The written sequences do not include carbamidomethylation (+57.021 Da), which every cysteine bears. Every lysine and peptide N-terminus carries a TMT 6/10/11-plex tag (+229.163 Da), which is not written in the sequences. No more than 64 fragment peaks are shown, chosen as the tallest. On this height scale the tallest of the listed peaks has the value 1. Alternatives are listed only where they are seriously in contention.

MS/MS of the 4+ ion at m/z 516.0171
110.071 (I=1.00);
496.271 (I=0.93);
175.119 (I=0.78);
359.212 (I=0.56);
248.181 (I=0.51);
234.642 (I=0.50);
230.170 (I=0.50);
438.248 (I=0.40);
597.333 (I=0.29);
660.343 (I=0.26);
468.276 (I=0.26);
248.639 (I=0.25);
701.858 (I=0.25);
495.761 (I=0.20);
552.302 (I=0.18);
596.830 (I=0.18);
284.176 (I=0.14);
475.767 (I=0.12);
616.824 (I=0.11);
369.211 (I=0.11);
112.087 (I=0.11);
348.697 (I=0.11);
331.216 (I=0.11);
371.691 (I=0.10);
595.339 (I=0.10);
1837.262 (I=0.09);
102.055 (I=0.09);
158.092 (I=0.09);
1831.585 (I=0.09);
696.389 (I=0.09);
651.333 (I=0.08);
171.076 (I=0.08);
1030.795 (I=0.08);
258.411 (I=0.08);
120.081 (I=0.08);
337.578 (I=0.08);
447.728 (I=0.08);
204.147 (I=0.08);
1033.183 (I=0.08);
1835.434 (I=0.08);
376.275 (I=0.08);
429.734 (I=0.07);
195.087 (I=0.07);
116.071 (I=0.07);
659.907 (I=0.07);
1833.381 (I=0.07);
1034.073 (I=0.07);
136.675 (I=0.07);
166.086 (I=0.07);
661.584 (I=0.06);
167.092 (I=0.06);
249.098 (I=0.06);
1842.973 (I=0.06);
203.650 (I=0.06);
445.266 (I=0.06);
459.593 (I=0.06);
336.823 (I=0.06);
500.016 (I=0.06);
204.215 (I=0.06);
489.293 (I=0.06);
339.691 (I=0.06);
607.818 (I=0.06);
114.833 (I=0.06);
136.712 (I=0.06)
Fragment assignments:
y1 175.12
y5++ 438.25
y6++ 495.76
y7++ 552.30
y8++ 616.82
y9++ 660.34
b1 359.21
b2 496.27
b2++ 248.64
b3 595.34
b4++ 371.69
y1-NH3 158.09
y5-NH3++ 429.73
y8-H2O++ 607.82
y9-H2O++ 651.33
a1 331.22
a2 468.28
precursor-CH4SO++++ 500.02
Imm-E 102.06
Imm-H 110.07
Imm-R-NH3 112.09
cleaved tag 230.17
Best hit: EHVM(ox)SEIDNNKDR
Confidence: 0.99
Mods: oxidation on M4
Monoisotopic mass: 2060.0362 Da
Intensity explained: 58%
Backbone bonds with an ion: 9 of 12
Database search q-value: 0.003
From protein: Nucleobindin-2 (Nucb2, P81117)
Protein positions: 299-311

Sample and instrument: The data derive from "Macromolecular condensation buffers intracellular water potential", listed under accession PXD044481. This sample is of Mus musculus origin. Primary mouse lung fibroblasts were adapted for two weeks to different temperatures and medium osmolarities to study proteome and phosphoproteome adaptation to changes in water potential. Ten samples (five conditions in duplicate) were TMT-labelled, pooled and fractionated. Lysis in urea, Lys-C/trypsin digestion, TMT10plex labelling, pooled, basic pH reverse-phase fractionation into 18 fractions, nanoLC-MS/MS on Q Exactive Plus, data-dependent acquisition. Experimental condition: material: primary lung fibroblasts; tmt channels: control, hypoosmotic, hyperosmotic, low temperature, high temperature (duplicates) mixed in one run. The protease here was trypsin. MS/MS fragmentation: HCD.